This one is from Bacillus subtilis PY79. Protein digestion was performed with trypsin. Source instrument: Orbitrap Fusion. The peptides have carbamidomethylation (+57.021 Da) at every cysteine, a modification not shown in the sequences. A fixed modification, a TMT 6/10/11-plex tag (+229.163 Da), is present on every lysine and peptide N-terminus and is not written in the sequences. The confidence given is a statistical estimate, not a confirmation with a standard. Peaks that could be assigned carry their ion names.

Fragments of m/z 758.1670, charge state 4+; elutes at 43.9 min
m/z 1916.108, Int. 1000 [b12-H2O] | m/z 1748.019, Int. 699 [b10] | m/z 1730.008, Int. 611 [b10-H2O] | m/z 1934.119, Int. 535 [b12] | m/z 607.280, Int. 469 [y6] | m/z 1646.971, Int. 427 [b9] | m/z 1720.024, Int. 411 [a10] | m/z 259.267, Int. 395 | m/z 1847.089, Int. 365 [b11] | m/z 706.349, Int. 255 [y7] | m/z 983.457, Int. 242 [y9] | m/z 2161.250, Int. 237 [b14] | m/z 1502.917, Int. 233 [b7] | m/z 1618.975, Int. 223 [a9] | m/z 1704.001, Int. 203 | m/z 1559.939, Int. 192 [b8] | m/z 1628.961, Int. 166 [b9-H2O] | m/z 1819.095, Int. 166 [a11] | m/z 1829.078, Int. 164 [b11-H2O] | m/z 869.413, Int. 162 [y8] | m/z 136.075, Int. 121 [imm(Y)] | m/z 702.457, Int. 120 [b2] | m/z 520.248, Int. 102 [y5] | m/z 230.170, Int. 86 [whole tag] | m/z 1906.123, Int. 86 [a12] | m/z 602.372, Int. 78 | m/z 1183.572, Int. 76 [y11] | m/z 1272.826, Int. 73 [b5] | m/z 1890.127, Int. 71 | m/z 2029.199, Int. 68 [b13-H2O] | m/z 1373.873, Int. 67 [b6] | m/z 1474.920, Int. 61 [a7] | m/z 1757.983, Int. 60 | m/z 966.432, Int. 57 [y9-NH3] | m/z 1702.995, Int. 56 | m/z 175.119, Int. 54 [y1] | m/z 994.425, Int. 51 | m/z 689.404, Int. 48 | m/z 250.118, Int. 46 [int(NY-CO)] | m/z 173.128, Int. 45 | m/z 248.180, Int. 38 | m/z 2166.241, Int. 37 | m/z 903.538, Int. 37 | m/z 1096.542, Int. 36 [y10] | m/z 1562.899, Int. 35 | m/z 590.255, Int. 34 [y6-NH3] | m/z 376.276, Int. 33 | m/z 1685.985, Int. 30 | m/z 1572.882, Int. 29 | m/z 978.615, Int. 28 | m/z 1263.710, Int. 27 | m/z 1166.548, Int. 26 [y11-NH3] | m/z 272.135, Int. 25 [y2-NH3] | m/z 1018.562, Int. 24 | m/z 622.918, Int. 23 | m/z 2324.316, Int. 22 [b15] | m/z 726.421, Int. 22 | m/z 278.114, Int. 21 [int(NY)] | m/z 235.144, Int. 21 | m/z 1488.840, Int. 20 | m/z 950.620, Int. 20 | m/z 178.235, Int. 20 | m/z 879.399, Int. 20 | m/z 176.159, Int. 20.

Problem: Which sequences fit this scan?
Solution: KDNKVTEGSTVSINYVSGSSNR
Probability: 99%

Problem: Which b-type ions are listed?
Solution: b2, b5, b6, b7, b8, b9, b10, b11, b12, b14 and b15.

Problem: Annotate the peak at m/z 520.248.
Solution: Ion: y5. m/z: 520.248. Corresponds to the last 5 residues (GSSNR), charge 1+.

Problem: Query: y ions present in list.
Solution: y1, y5, y6, y7, y8, y9, y10 and y11.